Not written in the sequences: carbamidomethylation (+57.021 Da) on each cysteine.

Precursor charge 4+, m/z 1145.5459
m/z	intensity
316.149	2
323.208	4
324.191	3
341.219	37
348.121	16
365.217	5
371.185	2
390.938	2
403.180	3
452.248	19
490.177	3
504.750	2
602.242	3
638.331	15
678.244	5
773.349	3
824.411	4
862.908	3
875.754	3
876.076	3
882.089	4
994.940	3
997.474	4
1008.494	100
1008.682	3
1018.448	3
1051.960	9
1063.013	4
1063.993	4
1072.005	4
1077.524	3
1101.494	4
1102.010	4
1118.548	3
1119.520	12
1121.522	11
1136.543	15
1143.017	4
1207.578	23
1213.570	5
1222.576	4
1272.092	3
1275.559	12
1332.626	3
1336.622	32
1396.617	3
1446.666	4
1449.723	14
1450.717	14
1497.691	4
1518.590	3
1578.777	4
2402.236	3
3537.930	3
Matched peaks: y3 +FAK (365.22); y4 +S (452.25); y5 +W (638.33); y6 +W (824.41); y8 +PS (1008.49); y8^2+ (504.75); y9 +Q (1136.54); y10 +A (1207.58); y11 +E (1336.62); y12 +I (1449.72); y38^3+ (1446.67); b3 +QLV (341.22); b9 (1018.45); y9-H2O (1118.55); y9-NH3 (1119.52); b3-H2O (323.21); b3-NH3 (324.19); b18-NH3^2+ (997.47); b19-NH3^2+ (1063.01); b22-NH3^2+ (1213.57); DVT internal (316.15); TMD internal (348.12); SDVT internal (403.18); PTMC internal (490.18); PTMCGM internal (678.24); y12 iso1 (1450.72)
Possible identities:
#1 QLVPTMCGMPLNMHLISSMVSDVTMDLQIEAQPSWWSFAK, probability 90%
Theoretical neutral mass: 4578.1588 Da
Error: -0.9 ppm
Intensity explained: 76%
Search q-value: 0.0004
Protein: Vitellogenin (NEMVEDRAFT_v1g205229, A7S177)
Neutral mass: 4578.154 Da

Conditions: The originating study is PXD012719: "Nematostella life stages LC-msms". organism=Nematostella vectensis. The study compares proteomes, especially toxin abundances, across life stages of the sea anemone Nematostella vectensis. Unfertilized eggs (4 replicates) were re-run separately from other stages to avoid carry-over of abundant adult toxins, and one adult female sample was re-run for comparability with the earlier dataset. Eggs dejellied with cysteine; lysis in 8 M urea/ammonium bicarbonate, DTT/iodoacetamide, trypsin digestion, C18 StageTip desalting; nanoUHPLC 180-min gradient on 50 cm PepMap C18, Q Exactive Plus, data-dependent top-15 HCD. The enzyme used for digestion was trypsin. Ions fragmented via HCD.